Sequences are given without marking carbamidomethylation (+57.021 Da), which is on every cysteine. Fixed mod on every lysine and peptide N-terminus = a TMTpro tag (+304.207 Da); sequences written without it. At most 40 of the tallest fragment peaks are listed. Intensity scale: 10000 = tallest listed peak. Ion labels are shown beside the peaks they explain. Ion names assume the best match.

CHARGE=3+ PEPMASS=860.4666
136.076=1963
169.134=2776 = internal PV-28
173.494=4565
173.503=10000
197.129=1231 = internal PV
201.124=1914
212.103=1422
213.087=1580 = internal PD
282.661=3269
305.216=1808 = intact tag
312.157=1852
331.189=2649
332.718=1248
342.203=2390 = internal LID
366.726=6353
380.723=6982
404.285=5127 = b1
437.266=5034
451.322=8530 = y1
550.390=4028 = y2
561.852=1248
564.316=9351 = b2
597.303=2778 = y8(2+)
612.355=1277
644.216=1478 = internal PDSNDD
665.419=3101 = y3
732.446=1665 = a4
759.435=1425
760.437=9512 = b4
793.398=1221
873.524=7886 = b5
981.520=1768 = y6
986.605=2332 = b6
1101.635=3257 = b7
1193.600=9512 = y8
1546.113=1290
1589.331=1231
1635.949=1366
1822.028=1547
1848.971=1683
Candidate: VCPVLIDLTAPDSNDDVK
Certainty: near certain
Mods: only the fixed ones | Monoisotopic mass: 2578.3810 Da | Bond coverage: 11 of 17 | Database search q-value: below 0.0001 | From protein: Serine/threonine-protein phosphatase 4 regulatory subunit 1 (Ppp4r1, Q8K2V1)

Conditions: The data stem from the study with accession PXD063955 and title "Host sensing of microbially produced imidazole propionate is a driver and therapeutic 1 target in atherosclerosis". Material from Mus musculus was analysed. The enzyme used for digestion was trypsin. Fragment spectra were generated by HCD and measured on Orbitrap Fusion.